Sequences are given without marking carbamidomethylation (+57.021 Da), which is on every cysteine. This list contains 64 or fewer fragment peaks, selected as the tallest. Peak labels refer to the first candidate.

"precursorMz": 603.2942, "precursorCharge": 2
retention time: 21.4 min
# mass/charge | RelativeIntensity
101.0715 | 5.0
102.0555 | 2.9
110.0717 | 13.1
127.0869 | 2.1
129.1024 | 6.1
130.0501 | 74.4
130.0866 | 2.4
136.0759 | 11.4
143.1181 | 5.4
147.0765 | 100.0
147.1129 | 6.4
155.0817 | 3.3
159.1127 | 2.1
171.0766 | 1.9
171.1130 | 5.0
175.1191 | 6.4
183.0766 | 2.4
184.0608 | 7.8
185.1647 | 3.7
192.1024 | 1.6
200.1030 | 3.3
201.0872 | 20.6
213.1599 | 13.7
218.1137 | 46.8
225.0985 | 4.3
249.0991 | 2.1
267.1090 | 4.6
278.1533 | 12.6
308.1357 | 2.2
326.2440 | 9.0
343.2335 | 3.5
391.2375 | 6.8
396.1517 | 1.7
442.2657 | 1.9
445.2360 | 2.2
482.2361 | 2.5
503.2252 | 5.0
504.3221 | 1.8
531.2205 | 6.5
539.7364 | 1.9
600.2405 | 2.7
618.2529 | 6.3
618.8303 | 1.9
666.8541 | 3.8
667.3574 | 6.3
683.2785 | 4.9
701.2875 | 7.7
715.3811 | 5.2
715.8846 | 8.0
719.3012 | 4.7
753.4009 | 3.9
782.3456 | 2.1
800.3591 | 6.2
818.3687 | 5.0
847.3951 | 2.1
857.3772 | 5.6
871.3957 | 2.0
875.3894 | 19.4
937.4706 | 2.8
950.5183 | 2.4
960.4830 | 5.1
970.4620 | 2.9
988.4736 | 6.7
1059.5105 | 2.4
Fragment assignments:
mz,ion
147.08,y1
130.05,y1-NH3
218.11,y2
201.09,y2-NH3
875.39,b8
110.07,imm. H
136.08,imm. Y
701.29,b6-H2O
988.47,b9
531.22,b4
618.25,b5
800.36,b7-H2O
857.38,b8-H2O
143.12,int(GL-CO)
960.48,a9
503.23,a4
818.37,b7
101.07,imm. Q
171.11,int(GL)
719.30,b6
267.11,int(EH)
225.10,int(HS)
200.10,y2-H2O
102.06,imm. E
970.46,b9-H2O
600.24,b5-H2O
1059.51,b10
249.10,int(EH-H2O)
847.40,a8
Best match: YTEHSTVGLAQ (near certain, 99%)
Mods: none | Elemental formula: C52H80N14O19 | Theoretical neutral mass: 1204.5724 Da | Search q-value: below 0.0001 | From protein: Spectrin alpha chain, non-erythrocytic 1 (SPTAN1, Q13813) | Location: 2282-2292 | Protein's organism: Homo sapiens | Measured neutral mass: 1204.574 Da | Cleavage: one end was not made by the enzyme | Order taken from the database: Y1-H4

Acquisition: The sample analysed here came from Homo sapiens. The enzyme used for digestion was trypsin. The measurements used Q Exactive HF as the mass spectrometer and HCD for fragmentation.